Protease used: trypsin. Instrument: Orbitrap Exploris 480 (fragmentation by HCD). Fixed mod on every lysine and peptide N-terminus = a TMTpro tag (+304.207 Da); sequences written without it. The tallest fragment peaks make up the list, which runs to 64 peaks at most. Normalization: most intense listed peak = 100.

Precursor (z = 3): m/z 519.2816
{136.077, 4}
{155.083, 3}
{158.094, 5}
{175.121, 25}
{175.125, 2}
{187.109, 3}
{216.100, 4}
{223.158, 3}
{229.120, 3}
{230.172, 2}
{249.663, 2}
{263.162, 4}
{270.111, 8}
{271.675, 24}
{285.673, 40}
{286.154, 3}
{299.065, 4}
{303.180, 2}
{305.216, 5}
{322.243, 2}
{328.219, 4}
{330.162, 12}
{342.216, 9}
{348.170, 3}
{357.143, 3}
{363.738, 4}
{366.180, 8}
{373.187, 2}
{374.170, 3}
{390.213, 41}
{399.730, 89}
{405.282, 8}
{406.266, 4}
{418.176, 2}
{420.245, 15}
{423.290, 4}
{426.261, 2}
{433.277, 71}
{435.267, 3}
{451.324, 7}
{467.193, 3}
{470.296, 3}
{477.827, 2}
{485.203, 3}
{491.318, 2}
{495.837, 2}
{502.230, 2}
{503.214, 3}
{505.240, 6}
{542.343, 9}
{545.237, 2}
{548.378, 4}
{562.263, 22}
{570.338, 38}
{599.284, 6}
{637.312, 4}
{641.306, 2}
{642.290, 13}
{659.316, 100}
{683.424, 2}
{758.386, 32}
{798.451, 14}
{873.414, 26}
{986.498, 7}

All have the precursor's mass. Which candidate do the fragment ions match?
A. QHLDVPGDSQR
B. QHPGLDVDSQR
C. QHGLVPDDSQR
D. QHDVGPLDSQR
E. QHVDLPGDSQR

Final answer: A, QHLDVPGDSQR. Matching the b and y ions to the spectrum gives 17 for A, 8 for B, 8 for C, 8 for D and 11 for E.

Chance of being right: 0.99
Ion assignments: PG internal 155.083 | y1-NH3 158.094 | y1 175.121 | SQ internal 216.100 | LD internal 229.120 | PGD internal 270.111 | b2^2+ 285.673 | y2-NH3 286.154 | y2 303.180 | cleaved tag 305.216 | y6^2+ 330.162 | b3^2+ 342.216 | PGDS internal 357.143 | HLD internal 366.180 | y3-NH3 373.187 | y3 390.213 | b4^2+ 399.730 | a1 405.282 | b1 433.277 | PGDSQ internal 485.203 | y4 505.240 | a2 542.343 | y5-NH3 545.237 | y5 562.263 | b2 570.338 | y6-H2O 641.306 | y6-NH3 642.290 | y6 659.316 | b3 683.424 | y7 758.386 | b4 798.451 | y8 873.414 | y9 986.498